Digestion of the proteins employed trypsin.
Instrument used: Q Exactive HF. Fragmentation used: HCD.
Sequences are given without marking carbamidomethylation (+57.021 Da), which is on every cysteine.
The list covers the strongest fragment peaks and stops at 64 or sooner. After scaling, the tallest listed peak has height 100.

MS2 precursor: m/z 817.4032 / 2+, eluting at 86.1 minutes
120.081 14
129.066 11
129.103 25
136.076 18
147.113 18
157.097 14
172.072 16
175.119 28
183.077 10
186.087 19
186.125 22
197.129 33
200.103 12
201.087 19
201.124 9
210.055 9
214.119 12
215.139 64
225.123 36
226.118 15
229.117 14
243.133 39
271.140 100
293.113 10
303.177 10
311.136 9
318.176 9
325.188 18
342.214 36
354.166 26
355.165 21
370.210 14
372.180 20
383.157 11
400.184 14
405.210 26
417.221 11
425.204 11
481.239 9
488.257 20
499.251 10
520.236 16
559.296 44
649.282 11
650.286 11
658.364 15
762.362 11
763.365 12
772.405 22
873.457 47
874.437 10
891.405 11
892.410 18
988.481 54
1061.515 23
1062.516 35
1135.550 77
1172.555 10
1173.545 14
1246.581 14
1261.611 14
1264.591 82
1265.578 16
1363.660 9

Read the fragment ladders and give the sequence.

The precursor, m/z 817.4032 with charge state 2+, has neutral mass 1632.792 Da.

Starting from water plus a proton (19.018), the y series reads from the C-terminus:
y1 175.119: +156.101 = R
y? 303.177: +128.058 = maybe Q, or A + G; order not shown
y? 417.221: +114.044 = N
y? 488.257: +71.036 = A
y? 559.296: +71.039 = A
y? 658.364: +99.068 = V
y? 772.405: +114.041 = N
y? 873.457: +101.052 = T
y? 988.481: +115.024 = D
y? 1135.550: +147.069 = F
y? 1264.591: +129.041 = E
y? 1363.660: +99.069 = V
Last y ion to whole peptide (MH+): 270.14 = maybe N + R; order not shown

Stepping through the b ions from the N-terminus, beginning from a proton (1.007):
b? 157.097: +156.090 = maybe R, or G + V; order not shown
b? 271.140: +114.043 = N
b? 370.210: +99.070 = V
b? 499.251: +129.041 = E

Reading, N- to C-terminus: [156.090 Da]NVEFDTNVAAN[128.058 Da]R (unresolved stretches are given as masses).

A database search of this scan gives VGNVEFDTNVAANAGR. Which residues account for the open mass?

156.090 = VG (calculated 156.090)
128.058 = AG (calculated 128.059)
Peptide mass: 1632.786 Da (calculated).

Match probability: 0.99
Peak labels: 175.119 is y1; 303.177 is y3; 417.221 is y4; 488.257 is y5; 559.296 is y6; 658.364 is y7; 772.405 is y8; 873.457 is y9; 988.481 is y10; 1135.550 is y11; 1264.591 is y12; 1363.660 is y13; 157.097 is b2; 271.140 is b3; 370.210 is b4; 499.251 is b5; 1246.581 is y12-H2O; 481.239 is b5-H2O; 129.103 is a2; 342.214 is a4; 129.066 is int AG; 172.072 is int GN; 186.087 is int AN; 186.125 is int NV-CO; 201.124 is int VE-CO; 214.119 is int NV; 229.117 is int VE; 400.184 is int GNVE; 120.081 is immonium F
Probably co-isolated: ELEAQGLELEDSGNK, 2+, precursor 816.39. Ions: 147.113 is y1; 243.133 is b2; 318.176 is y3; 372.180 is b3; 405.210 is y4; 520.236 is y5; 649.282 is y6; 762.362 is y7; 891.405 is y8; 1061.515 is y10